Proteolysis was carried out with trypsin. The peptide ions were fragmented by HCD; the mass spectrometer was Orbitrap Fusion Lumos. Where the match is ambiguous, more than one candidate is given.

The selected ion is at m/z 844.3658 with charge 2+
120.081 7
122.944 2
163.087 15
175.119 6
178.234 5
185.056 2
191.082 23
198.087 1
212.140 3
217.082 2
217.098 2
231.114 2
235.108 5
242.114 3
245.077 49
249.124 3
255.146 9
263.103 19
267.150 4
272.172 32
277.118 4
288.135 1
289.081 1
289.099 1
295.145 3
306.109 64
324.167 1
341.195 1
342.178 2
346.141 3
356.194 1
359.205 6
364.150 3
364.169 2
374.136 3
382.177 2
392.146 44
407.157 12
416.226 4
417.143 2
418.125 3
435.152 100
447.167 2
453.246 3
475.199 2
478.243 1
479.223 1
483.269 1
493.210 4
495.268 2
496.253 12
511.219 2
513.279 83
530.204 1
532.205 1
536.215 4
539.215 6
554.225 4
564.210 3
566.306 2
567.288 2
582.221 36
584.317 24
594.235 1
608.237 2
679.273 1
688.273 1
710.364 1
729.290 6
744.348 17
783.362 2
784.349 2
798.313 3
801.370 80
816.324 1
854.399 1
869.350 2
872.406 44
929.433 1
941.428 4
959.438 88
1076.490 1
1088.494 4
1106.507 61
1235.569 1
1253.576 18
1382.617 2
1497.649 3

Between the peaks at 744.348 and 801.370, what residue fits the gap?
The residue matching the gap of 57.022 is glycine (G), residue mass 57.021.

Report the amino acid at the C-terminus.
Arginine, R.

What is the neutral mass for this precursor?
Taking the proton mass 1.00728 off the m/z and then multiplying by 2 gives 1686.717 Da.

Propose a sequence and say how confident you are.
[Carbamyl]-FDEFFSAGC[Carbamidomethyl]APGSPR
Posterior probability: 0.90

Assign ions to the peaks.
immonium F 120.081
a1 163.087
y1 175.119
b1 191.082
int DE-CO 217.082
int FS-H2O 217.098
int FS 235.108
int PGS 242.114
int DE 245.077
int EF-CO 249.124
y2-NH3 255.146
int FF-CO 267.150
y2 272.172
int EF 277.118
int AGC[Carbamidomethyl] 289.099
int FF 295.145
b2 306.109
y3-H2O 341.195
y3-NH3 342.178
y3 359.205
int FFS-H2O 364.169
int DEF-H2O 374.136
int FFS 382.177
int DEF 392.146
a3 407.157
y4 416.226
b3-H2O 417.143
b3 435.152
y5-H2O 495.268
y5-NH3 496.253
int EFFS 511.219
y5 513.279
int DEFF 539.215
a4 554.225
b4-H2O 564.210
y6-H2O 566.306
y6-NH3 567.288
b4 582.221
y6 584.317
b5 729.290
y7 744.348
y8-H2O 783.362
y8-NH3 784.349
b6-H2O 798.313
y8 801.370
b6 816.324
y9-H2O 854.399
b7-H2O 869.350
y9 872.406
y10-H2O 941.428
y10 959.438
y11-H2O 1088.494
y11 1106.507
y12-H2O 1235.569
y12 1253.576
y13 1382.617
y14 1497.649